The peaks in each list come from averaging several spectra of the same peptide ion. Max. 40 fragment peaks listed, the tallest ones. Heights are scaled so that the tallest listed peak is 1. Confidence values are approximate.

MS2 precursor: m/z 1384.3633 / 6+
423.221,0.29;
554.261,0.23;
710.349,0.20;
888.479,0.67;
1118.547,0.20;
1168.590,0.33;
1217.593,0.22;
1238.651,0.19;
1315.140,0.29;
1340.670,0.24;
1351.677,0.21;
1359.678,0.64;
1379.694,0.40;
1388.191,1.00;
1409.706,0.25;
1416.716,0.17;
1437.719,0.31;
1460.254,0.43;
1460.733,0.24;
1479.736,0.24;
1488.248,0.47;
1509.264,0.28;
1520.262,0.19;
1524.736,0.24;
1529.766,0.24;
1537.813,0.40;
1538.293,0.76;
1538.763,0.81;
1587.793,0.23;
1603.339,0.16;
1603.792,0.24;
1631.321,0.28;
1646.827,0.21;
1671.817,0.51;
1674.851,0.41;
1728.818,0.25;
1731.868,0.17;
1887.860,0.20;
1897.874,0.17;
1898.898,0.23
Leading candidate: STSGGTAALGCLVKDYFPEPVTVSWNSGALTSGVHTFPAVLQSSGLYSLSSVVTVPSSSLGTQTYIC[Carbamidomethyl]NVNHKPSNTKVDK - 0.60
Explained peaks:
y25²⁺: 1388.191
y28²⁺ M+1: 1538.293
y8: 888.479
b17: 1671.817
y27²⁺: 1488.248
y25-NH3²⁺: 1379.694
y28²⁺: 1537.813
y26²⁺: 1437.719
y11³⁺: 423.221
y27-NH3²⁺: 1479.736
b16: 1524.736
KDYF internal: 554.261
b19 M+1: 1898.898
b13: 1118.547
b19: 1897.874

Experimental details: Fragmented using HCD.